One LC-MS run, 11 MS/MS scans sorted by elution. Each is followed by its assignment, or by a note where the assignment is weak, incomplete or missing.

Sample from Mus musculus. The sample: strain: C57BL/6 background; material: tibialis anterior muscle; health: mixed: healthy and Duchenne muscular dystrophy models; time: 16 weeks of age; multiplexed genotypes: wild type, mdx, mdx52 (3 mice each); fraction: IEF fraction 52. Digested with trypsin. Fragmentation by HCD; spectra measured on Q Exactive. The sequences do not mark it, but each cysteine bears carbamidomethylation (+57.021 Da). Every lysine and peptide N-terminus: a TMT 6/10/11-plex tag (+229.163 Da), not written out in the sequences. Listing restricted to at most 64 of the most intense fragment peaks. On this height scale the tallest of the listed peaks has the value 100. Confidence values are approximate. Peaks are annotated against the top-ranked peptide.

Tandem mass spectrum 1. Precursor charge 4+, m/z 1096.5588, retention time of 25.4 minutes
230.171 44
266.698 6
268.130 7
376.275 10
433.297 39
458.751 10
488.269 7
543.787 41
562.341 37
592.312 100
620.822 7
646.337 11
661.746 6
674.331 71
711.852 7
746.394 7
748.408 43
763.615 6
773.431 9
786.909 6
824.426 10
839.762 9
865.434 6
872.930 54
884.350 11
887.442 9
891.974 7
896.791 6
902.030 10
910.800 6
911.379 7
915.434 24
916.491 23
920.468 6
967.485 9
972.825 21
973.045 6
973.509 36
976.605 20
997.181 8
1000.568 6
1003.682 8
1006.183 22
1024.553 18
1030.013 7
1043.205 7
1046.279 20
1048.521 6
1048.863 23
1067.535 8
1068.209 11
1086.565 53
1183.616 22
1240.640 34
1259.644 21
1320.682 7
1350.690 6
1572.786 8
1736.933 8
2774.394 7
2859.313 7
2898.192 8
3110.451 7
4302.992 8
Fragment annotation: nothing assigned
Match: no confident match

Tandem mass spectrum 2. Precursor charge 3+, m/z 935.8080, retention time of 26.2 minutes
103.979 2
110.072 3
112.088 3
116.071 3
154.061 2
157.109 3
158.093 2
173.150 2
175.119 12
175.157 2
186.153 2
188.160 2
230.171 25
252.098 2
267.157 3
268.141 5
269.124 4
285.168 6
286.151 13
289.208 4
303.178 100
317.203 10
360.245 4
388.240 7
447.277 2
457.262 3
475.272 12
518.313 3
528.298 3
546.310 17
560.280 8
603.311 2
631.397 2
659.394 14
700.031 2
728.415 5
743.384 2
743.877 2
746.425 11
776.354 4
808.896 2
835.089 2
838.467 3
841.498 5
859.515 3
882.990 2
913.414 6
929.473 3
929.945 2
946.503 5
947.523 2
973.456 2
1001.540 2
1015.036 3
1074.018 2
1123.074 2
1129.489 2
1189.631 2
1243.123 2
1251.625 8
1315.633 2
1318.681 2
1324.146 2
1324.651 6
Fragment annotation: imm. H at 110.072; imm. R-17 at 112.088; y1-18 at 157.109; y1-17 at 158.093; y1 at 175.119; intact tag at 230.171; y2-18 at 285.168; y2-17 at 286.151; a1 at 289.208; y2 at 303.178; b1 at 317.203; a2 at 360.245; b2 at 388.240; a3 at 447.277; b3-18 at 457.262; b3 at 475.272; a4 at 518.313; b4-18 at 528.298; b4 at 546.310; y5 at 560.280; a5 at 631.397; b5 at 659.394; b6-18 at 728.415; y11^2 at 743.877; b6 at 746.425; y7 at 776.354; b13^2 at 838.467; b7-18 at 841.498; b7 at 859.515; y8 at 913.414; precursor-18^3 at 929.473; y15^2 at 929.945; b15^2 at 946.503; y16^2 at 973.456; b16^2 at 1015.036; b18^2 at 1123.074; y10 at 1129.489; b11 at 1189.631; b21^2 at 1251.625; b12 at 1318.681
Match: SASALSISGGEEKSEHSEAADQR selected as M+1
How sure: almost certain

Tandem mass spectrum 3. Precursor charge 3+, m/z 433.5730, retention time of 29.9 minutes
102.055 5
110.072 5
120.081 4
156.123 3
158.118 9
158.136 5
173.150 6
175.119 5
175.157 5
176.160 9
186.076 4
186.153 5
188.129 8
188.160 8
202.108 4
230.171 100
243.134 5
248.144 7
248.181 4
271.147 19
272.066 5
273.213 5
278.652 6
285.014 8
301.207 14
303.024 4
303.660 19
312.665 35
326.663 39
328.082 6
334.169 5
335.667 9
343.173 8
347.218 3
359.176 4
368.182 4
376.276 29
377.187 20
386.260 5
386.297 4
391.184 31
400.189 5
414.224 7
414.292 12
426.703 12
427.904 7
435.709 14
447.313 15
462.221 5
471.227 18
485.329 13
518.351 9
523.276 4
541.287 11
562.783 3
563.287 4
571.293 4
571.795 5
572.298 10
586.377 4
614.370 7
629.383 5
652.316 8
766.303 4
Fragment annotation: imm. E at 102.055; intact tag at 230.171; a1 at 273.213; b1 at 301.207; y1 at 376.276; a2 at 386.297; b2 at 414.292; y2 at 447.313; b3 at 485.329; y3 at 518.351; y4-18 at 629.383; b4 at 652.316
Match: ALAEEAAK + a calcium ion in place of two protons (+37.947 Da) (site open)
How sure: highly likely

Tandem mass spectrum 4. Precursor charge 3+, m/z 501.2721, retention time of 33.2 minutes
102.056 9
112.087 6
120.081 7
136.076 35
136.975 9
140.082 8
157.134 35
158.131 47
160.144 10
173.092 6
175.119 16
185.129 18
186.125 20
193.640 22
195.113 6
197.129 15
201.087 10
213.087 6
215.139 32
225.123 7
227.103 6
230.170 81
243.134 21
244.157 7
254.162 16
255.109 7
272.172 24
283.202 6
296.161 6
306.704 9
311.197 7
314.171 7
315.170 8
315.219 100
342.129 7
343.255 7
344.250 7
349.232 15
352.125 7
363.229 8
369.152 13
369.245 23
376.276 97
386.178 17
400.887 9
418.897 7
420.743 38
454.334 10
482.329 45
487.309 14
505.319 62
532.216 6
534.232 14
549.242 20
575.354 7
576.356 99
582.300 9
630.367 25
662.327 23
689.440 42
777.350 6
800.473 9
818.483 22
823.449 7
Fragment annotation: imm. E at 102.056; imm. R-17 at 112.087; imm. Y at 136.076; y1 at 175.119; b1^2 at 193.640; intact tag at 230.170; y2-17 at 255.109; int. PED at 342.129; b4^2 at 363.229; y3-17 at 369.152; y3 at 386.178; b5^2 at 420.743; b2-17 at 482.329; y4-17 at 532.216; y4 at 549.242; y5 at 662.327; y6 at 777.350; b5-17 at 823.449
Match: RLPEDLYND[-18.0106]R
How sure: highly likely

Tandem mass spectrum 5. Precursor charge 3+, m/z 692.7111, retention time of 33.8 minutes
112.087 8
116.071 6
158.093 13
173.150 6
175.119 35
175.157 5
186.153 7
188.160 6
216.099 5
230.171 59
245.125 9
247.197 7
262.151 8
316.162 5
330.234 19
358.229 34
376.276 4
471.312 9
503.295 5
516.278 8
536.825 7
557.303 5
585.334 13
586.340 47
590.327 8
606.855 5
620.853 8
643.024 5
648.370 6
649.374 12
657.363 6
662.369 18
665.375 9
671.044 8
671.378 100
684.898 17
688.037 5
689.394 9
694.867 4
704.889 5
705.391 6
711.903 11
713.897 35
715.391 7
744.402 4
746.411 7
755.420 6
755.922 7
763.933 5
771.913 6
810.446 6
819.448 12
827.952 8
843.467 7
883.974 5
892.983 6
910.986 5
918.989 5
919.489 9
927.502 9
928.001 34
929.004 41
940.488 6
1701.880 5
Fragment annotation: imm. R-17 at 112.087; y1-17 at 158.093; y1 at 175.119; int. SQ at 216.099; intact tag at 230.171; y2-17 at 245.125; y2 at 262.151; a1 at 330.234; b1 at 358.229; b2 at 471.312; y4 at 503.295; b5^2 at 536.825; b6^2 at 585.334; b3 at 586.340; y5 at 590.327; b7^2 at 620.853; y6-18 at 671.378; y6 at 689.394; y8-64 at 843.467; y9-64 at 940.488; b11 at 1701.880
Match: QLDEKD[-18.0106]AM[+15.9949]VSQLSR
How sure: highly likely

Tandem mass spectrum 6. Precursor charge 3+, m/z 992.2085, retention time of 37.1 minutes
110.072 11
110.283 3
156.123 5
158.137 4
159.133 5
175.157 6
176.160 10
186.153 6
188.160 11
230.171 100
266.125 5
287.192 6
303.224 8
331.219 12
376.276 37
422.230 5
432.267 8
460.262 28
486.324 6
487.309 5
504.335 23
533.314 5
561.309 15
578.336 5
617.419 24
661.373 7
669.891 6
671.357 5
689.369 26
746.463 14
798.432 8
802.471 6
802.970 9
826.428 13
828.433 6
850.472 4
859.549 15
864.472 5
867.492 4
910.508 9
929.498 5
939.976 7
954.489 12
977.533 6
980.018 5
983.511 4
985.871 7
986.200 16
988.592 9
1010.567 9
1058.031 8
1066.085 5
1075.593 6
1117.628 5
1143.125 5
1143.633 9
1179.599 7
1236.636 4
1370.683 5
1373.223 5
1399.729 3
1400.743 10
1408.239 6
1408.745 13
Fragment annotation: imm. H at 110.072; intact tag at 230.171; int. QH at 266.125; a1 at 303.224; b1 at 331.219; y1 at 376.276; a2 at 432.267; b2 at 460.262; y2-18 at 486.324; y2-17 at 487.309; y2 at 504.335; a3 at 533.314; b3 at 561.309; y3 at 617.419; a4 at 661.373; b4-18 at 671.357; b4 at 689.369; y4 at 746.463; a5 at 798.432; y9^2 at 802.471; y9^2 M+1 at 802.970; b5 at 826.428; y5 at 859.549; b11^2 at 864.472; y11^2 at 910.508; b6 at 954.489; precursor-18^3 at 985.871; precursor-17^3 at 986.200; y6 at 988.592; y13^2 at 1010.567; b14^2 at 1058.031; y14-17^2 at 1066.085; y7 at 1117.628; y15^2 at 1143.125; y15^2 M+1 at 1143.633; b10 at 1370.683
Match: TETQHQSLSEKEEEIELQK selected as M+1
How sure: almost certain

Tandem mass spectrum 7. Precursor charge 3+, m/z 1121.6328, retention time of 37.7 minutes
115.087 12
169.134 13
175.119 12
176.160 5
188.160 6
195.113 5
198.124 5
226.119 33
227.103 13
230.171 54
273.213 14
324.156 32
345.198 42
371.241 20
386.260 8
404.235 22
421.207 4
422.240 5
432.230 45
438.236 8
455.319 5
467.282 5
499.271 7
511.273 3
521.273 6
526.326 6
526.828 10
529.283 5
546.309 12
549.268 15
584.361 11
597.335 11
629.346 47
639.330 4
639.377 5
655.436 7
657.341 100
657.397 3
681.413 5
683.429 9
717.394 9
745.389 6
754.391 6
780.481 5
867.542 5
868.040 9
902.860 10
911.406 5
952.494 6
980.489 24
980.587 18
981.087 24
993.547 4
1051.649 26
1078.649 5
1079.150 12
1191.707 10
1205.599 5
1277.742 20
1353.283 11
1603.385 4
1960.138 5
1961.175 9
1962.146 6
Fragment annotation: y1 at 175.119; int. PP at 195.113; int. PQ-28 at 198.124; int. PQ at 226.119; int. PE at 227.103; intact tag at 230.171; int. PPE at 324.156; b1 at 345.198; y3 at 371.241; a2 at 404.235; int. PPEP at 421.207; int. PQPV at 422.240; b2 at 432.230; int. PK at 455.319; b3-18 at 511.273; y7^2 at 526.326; y7^2 M+1 at 526.828; b3 at 529.283; int. PQPPE at 549.268; int. PEK at 584.361; y5 at 597.335; a4 at 629.346; b4-18 at 639.330; y9^2 at 639.377; b4 at 657.341; int. PEPK at 681.413; int. VPEK at 683.429; b5 at 754.391; int. PVPEK at 780.481; y11^2 at 867.542; y11^2 M+1 at 868.040; a7 at 952.494; b7 at 980.489; y13^2 at 980.587; y13^2 M+1 at 981.087; y7 at 1051.649; y15^2 at 1078.649; y15^2 M+1 at 1079.150; b9 at 1205.599; y9 at 1277.742
Match: DSPQPPEPQPVPEKVPEPKPEPVR selected as M+2
How sure: highly likely

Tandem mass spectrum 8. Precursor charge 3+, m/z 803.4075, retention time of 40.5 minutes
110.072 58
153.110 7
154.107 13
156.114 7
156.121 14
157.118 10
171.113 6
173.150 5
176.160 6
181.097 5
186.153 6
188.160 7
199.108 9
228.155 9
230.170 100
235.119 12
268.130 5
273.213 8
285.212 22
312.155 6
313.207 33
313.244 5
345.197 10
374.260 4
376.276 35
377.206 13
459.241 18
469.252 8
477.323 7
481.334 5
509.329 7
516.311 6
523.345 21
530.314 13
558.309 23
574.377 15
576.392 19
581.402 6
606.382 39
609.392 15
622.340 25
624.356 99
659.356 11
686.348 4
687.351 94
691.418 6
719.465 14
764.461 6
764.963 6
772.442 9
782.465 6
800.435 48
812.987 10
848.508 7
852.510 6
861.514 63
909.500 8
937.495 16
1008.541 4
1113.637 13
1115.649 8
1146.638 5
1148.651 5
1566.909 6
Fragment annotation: imm. H at 110.072; intact tag at 230.170; b1 at 345.197; y1 at 376.276; b2 at 459.241; b6^2 at 469.252; y2 at 523.345; a3 at 530.314; b3 at 558.309; y3-64 at 606.382; a4 at 659.356; b4 at 687.351; y4-64 at 719.465; a5 at 772.442; b5 at 800.435; y5-64 at 848.508; a6 at 909.500; b6 at 937.495; y6-64 at 1008.541
Match: N[+0.9840]NVEIHPTSNCEIM[+15.9949]FK
How sure: highly likely

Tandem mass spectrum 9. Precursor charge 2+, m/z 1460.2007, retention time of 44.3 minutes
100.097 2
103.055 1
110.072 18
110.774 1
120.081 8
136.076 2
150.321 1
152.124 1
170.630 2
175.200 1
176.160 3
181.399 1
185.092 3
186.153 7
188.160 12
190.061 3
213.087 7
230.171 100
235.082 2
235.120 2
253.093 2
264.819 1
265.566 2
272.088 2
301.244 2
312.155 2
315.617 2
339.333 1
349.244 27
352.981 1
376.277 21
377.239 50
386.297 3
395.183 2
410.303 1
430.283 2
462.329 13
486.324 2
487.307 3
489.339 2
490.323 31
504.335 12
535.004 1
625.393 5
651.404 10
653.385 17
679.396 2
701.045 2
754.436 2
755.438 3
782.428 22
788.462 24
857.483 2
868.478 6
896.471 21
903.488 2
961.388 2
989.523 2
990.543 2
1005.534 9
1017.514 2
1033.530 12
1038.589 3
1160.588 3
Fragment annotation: imm. H at 110.072; imm. F at 120.081; imm. Y at 136.076; int. PD-28 at 185.092; int. PD at 213.087; intact tag at 230.171; int. HP at 235.120; int. DH at 253.093; int. PDV at 312.155; a1 at 349.244; y1 at 376.277; b1 at 377.239; a2 at 462.329; y2-18 at 486.324; y2-17 at 487.307; b2 at 490.323; y2 at 504.335; a3 at 625.393; y3 at 651.404; b3 at 653.385; a4 at 754.436; a4 M+1 at 755.438; b4 at 782.428; y4 at 788.462; a5 at 868.478; b5 at 896.471; y5 at 903.488; a6 at 1005.534; b6 at 1033.530; y8-64 at 1160.588
Match: FIYENHPDVFSDSSM[+15.9949]DHFQK selected as M+2
How sure: highly likely
Runners-up: FIYENHP[+15.9949]DVFSDSSMDHFQK selected as M+2 (less likely)
The site of the modification is ambiguous.

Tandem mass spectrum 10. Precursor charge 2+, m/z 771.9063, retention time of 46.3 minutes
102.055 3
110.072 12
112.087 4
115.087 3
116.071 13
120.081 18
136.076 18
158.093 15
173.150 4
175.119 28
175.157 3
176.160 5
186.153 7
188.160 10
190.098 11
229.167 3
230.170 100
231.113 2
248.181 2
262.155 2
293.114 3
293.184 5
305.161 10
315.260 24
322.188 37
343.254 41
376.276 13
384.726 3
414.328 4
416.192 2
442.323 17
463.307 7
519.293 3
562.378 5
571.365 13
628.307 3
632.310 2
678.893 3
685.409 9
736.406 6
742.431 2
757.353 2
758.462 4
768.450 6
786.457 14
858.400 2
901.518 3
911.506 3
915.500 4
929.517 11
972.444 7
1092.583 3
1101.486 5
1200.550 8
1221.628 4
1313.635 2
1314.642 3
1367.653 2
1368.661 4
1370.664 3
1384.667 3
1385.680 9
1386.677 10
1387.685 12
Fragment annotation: imm. E at 102.055; imm. R-17 at 112.087; imm. F at 120.081; imm. Y at 136.076; y1-17 at 158.093; y1 at 175.119; intact tag at 230.170; int. YE at 293.114; y2-17 at 305.161; a1 at 315.260; y2 at 322.188; b1 at 343.254; a2 at 414.328; b2 at 442.323; b3 at 571.365; b4 at 685.409; y5 at 757.353; a5 at 758.462; b5-18 at 768.450; b5 at 786.457; y6 at 858.400; a6 at 901.518; b6-18 at 911.506; b6 at 929.517; y7 at 972.444; b7 at 1092.583; y8 at 1101.486; y9 at 1200.550; b8 at 1221.628
Match: LVENTE[+14.0157]YEFR
How sure: more likely than not
Runners-up: LVENTEYE[+14.0157]FR (less likely)
The site of the modification is ambiguous.

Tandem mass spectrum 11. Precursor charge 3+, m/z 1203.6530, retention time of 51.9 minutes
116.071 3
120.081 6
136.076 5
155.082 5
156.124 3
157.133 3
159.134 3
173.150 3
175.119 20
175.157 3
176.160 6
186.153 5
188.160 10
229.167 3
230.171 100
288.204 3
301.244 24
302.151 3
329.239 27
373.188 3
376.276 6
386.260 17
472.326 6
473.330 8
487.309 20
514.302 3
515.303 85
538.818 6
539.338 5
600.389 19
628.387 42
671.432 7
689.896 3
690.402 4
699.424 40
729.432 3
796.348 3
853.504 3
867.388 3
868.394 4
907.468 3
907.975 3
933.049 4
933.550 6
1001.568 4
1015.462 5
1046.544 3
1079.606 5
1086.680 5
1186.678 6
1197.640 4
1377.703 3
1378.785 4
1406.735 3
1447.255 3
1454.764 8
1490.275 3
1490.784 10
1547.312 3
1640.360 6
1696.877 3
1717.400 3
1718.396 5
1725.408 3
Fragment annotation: imm. F at 120.081; imm. Y at 136.076; int. PG at 155.082; y1 at 175.119; intact tag at 230.171; y2 at 288.204; a1 at 301.244; int. PGF at 302.151; b1 at 329.239; int. APGF at 373.188; b2 at 386.260; y4 at 472.326; a3 at 487.309; b3 at 515.303; y5 at 600.389; b4 at 628.387; a5 at 671.432; y9^2 at 689.896; y9^2 M+1 at 690.402; b5 at 699.424; y6 at 729.432; b7 at 853.504; y11^2 at 933.049; y11^2 M+1 at 933.550; y7 at 1086.680; y9 at 1378.785; y20^2 at 1454.764; y21^2 at 1490.275; y21^2 M+1 at 1490.784
Match: VGEIAPGFAYSEYEKEYEKEQALIR selected as M+2
How sure: almost certain